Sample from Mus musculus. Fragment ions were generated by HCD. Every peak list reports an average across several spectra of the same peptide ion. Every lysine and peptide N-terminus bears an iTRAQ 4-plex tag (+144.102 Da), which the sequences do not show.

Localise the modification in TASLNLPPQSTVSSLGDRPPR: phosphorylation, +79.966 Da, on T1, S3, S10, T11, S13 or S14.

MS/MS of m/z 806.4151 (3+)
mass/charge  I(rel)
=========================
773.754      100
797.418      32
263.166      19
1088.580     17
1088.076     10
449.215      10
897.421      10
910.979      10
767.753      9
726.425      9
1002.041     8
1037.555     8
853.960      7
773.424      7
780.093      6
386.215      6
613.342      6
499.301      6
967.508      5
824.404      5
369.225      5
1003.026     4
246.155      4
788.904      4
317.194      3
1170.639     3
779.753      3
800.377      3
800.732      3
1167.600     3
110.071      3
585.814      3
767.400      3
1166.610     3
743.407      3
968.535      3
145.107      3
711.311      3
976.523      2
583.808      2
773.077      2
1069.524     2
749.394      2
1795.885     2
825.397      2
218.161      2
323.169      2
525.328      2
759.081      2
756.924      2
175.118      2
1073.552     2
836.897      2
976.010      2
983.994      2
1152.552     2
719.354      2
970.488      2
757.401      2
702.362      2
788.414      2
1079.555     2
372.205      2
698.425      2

Supporting ion data: b1 at 246.155 and b2 at 317.194. Fit: S3, not T1. The evidence from y15(2+) at 797.418, y16(2+) at 853.960 and y17(2+) at 910.979 fits S3 and not S10. Evidence: y15(2+) at 797.418, y16(2+) at 853.960 and y17(2+) at 910.979. Fits S3. Does not fit T11. Localized to S3: TAS(ph)LNLPPQSTVSSLGDRPPR.

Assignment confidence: 0.99
Interpreted peaks:
145.107 → whole tag
175.118 → y1
218.161 → a1
246.155 → b1
263.166 → y4(2+)
317.194 → b2
323.169 → internal PPQ
369.225 → y3
386.215 → b3-H3PO4
499.301 → b4-H3PO4
525.328 → y4
583.808 → y11-H2O(2+)
613.342 → b5-H3PO4
711.311 → b5
726.425 → b6-H3PO4
773.754 → p-H3PO4(3+)
788.414 → y15-H2O(2+)
788.904 → y15-NH3(2+)
797.418 → y15(2+)
800.732 → p-NH3(3+)
824.404 → b6
825.397 → b6 isotope
853.960 → y16(2+)
910.979 → y17(2+)
967.508 → y18(2+)
976.010 → b18-H3PO4(2+)
976.523 → b18-H3PO4(2+) isotope
1002.041 → y19-H3PO4(2+)
1037.555 → y20-H3PO4(2+)
1073.552 → b19(2+)
1166.610 → y11-H2O
1167.600 → y11-NH3